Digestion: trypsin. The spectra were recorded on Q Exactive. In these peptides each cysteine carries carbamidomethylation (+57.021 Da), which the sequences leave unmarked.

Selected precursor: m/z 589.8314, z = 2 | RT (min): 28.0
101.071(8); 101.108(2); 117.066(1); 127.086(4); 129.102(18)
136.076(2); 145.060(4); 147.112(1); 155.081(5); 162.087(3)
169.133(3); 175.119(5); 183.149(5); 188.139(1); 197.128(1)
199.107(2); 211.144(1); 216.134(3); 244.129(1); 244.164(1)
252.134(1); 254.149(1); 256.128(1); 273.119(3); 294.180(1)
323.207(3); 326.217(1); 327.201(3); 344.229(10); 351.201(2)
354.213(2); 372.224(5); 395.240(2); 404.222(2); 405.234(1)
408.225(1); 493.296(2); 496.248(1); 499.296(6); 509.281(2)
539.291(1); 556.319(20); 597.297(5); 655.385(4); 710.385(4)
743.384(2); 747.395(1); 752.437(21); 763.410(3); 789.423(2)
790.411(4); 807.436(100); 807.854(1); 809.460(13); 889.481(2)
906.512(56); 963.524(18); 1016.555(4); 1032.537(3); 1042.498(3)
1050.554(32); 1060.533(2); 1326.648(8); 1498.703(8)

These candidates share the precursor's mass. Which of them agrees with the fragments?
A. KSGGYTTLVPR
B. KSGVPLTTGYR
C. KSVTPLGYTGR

Choice B (KSGVPLTTGYR). Counting the matched b and y ions gives 5 for A, 10 for B and 6 for C.

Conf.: 0.99
Peak assignments: 175.119 (y1) | 496.248 (y4) | 597.297 (y5) | 710.385 (y6) | 807.436 (y7) | 404.222 (y7^2) | 963.524 (y9) | 1050.554 (y10) | 216.134 (b2) | 372.224 (b4) | 789.423 (y7-H2O) | 790.411 (y7-NH3) | 889.481 (y8-NH3) | 1032.537 (y10-H2O) | 199.107 (b2-NH3) | 256.128 (b3-NH3) | 354.213 (b4-H2O) | 101.108 (a1) | 188.139 (a2) | 344.229 (a4) | 169.133 (internal VP-CO) | 183.149 (internal PL-CO) | 197.128 (internal VP) | 211.144 (internal PL) | 244.129 (internal SGV) | 254.149 (internal GVP) | 136.076 (immonium Y)
Looks chimeric with: SGQPGPVGPAGVR [z=2] - 145.060 (b2) | 273.119 (b3) | 499.296 (y5) | 556.319 (y6) | 655.385 (y7) | 752.437 (y8) | 809.460 (y9) | 906.512 (y10)